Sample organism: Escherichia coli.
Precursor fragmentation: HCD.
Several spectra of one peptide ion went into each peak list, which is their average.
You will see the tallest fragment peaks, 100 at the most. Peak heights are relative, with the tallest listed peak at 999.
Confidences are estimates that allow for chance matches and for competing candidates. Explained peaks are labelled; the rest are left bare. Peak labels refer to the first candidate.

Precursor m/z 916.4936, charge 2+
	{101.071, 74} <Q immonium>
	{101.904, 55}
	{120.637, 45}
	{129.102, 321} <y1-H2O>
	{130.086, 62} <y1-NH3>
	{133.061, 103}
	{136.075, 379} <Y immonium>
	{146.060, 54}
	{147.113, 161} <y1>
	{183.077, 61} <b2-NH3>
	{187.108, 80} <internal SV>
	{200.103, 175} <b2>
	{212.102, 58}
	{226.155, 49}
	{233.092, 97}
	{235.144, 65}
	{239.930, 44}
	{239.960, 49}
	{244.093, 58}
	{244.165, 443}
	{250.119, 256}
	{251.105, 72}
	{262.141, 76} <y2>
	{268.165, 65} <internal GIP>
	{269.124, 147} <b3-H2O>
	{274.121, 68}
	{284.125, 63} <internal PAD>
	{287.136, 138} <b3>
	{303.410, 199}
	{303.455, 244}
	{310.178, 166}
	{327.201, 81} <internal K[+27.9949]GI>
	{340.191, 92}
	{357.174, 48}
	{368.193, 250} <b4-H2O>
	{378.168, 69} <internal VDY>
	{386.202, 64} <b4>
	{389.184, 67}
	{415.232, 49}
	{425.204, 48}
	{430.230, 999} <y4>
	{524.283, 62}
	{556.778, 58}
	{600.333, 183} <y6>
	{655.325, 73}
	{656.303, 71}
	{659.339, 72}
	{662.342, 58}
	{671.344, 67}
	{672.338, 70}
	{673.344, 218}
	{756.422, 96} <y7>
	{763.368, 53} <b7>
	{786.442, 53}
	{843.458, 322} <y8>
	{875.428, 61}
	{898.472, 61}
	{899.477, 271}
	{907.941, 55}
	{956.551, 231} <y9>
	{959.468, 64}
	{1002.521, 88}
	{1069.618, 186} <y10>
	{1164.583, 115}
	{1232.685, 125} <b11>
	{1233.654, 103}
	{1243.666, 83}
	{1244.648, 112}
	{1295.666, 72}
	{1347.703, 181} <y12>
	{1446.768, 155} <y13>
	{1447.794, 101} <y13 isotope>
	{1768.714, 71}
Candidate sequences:
1. AQSVVDYLISK[+27.9949]GIPADK, firm
Mods: formylation on K11 | Theoretical neutral mass: 1830.9727 Da | Cleavages seen: 12 of 16 | Stretches of unproven order: A1-Q2, D6-Y7, G12-I13, P14-A15